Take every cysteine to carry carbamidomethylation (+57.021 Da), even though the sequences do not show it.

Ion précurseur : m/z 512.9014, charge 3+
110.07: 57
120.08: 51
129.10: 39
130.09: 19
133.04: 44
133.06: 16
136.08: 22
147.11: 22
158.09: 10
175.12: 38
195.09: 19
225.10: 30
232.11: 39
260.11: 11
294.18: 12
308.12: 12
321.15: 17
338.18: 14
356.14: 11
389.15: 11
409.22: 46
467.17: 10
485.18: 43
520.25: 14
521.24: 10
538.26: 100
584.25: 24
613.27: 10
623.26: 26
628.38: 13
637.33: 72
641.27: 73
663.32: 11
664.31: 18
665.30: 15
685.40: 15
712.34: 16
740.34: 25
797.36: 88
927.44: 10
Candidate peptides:
- HSMEVGVCVEAYR: 0.99
PTMs: only the fixed ones
Precursor error: -2.4 ppm
Bond coverage: 11 of 12
Residues the ladder does not order: H1-S2
Interpreted peaks: imm(H) = 110.07 | imm(C(cam)) = 133.04 | imm(Y) = 136.08 | y1-NH3 = 158.09 | y1 = 175.12 | b2 = 225.10 | VC-CO internal = 232.11 | VC internal = 260.11 | y2-NH3 = 321.15 | y2 = 338.18 | b3 = 356.14 | CVE internal = 389.15 | y3 = 409.22 | b4-H2O = 467.17 | b4 = 485.18 | y4-H2O = 520.25 | y4-NH3 = 521.24 | y4 = 538.26 | b5 = 584.25 | a6 = 613.27 | b6-H2O = 623.26 | y5 = 637.33 | b6 = 641.27 | a7 = 712.34 | b7 = 740.34 | y6 = 797.36

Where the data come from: Sample conditions: run type: standard. Fragmentation by HCD. Source: synthetic peptides.